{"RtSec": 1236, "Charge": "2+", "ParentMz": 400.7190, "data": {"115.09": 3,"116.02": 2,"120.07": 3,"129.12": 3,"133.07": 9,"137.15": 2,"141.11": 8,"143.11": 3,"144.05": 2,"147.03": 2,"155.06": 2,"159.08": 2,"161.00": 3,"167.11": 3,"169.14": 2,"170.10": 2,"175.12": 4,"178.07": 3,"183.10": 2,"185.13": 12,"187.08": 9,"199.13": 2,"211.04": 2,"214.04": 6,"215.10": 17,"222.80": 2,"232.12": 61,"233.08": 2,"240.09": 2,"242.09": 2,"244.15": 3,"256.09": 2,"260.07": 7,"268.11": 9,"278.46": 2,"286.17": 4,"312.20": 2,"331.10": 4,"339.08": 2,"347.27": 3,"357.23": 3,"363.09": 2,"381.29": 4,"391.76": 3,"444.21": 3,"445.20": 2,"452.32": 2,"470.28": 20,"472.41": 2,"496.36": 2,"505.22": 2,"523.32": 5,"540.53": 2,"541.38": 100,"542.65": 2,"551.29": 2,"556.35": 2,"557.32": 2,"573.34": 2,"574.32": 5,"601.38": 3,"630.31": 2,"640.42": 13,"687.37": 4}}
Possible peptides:
  C[Carbamidomethyl]VAALTR[Label:13C(6)15N(4)], near certain, 98%
PTMs: carbamidomethylation on C1 and a heavy SILAC label on R7; Elemental formula: C26[13C]6H59N7[15N]4O10S; Error: -1.9 ppm; Matched intensity: 64%; Cleavages seen: 5 of 6; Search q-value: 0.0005; From protein: Cullin-associated NEDD8-dissociated protein 1 (CAND1, Q86VP6); Position in protein: 802-808; Organism: Homo sapiens; Observed mass: 799.423 Da; Order taken from the database: A4-L5
Fragment matches: 541.38 y5, 232.12 a2, 470.28 y4, 640.42 y6, 185.13 y1, 268.11 y2-H2O, 133.07 a1, 260.07 b2, 523.32 y5-H2O, 286.17 y2, 381.29 y3-H2O, 331.10 b3, 167.11 y1-H2O, 242.09 b2-H2O, 452.32 y4-H2O

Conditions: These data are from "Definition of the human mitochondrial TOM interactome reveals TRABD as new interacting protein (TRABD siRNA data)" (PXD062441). The material is from Homo sapiens. Sample conditions: strain: HEK293 Flp-In T-REx; material: whole cell lysate; medium: SILAC DMEM high glucose with 10% dialyzed FBS; time: 72 h after siRNA transfection; silac mix: TRABD siRNA versus non-targeting siRNA. Digestion protease: trypsin. Instrument: Orbitrap Ascend, HCD. Low-resolution MS/MS; allow 0.5 m/z on fragment masses.